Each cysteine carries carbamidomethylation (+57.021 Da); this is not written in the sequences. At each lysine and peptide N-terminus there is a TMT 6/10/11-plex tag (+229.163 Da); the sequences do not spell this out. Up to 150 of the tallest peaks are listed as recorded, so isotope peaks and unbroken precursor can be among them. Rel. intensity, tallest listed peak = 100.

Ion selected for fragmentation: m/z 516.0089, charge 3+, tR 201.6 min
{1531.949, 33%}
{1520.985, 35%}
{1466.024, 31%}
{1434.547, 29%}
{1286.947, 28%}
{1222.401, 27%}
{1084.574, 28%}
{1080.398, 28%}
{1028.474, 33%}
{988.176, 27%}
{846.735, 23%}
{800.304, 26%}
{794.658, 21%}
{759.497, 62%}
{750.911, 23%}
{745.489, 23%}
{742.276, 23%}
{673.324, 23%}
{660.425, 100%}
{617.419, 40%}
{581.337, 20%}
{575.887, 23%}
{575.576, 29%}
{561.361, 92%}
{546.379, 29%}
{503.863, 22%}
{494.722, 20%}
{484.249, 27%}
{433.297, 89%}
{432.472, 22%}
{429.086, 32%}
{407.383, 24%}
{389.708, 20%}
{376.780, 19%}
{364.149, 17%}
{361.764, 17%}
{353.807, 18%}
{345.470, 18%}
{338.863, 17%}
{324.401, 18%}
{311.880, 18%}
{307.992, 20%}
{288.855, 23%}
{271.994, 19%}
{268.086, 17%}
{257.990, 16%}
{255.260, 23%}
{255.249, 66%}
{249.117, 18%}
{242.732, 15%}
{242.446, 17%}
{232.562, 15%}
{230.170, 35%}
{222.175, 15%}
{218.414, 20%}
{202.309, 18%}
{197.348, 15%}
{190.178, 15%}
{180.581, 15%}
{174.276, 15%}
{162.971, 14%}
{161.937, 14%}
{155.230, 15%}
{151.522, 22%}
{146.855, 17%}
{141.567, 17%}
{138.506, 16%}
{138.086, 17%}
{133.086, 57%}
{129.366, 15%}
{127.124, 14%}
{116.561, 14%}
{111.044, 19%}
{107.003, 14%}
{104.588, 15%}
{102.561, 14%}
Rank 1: FLAVVVAALGK
Match probability: 0.98
Calculated mass: 1545.0060 Da
Precursor error: -0.7 ppm
Cleavages seen: 6 of 10
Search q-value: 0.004
From protein: Hemoglobin subunit epsilon 1 (A0A3Q2GKV3)
Protein positions: 135-145
Precursor neutral mass: 1545.005 Da
Peak annotations:
reporter 127.124
tag ion 230.170
y(2) 433.297
y(3) 546.379
b(3) 561.361
y(4) 617.419
b(4) 660.425
b(5) 759.497

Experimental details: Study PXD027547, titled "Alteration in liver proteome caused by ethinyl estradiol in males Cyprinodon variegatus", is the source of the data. This one is from Cyprinodon variegatus. Conditions of this sample: run type: fraction series; material: liver; sex: male; TMT mix: 5 ethinyl estradiol 100 ng/L pools and 5 solvent control (DMSO) pools; time: 7 days exposure. Proteins were cut into peptides with trypsin. What were the spectra measured on? LTQ Orbitrap Elite.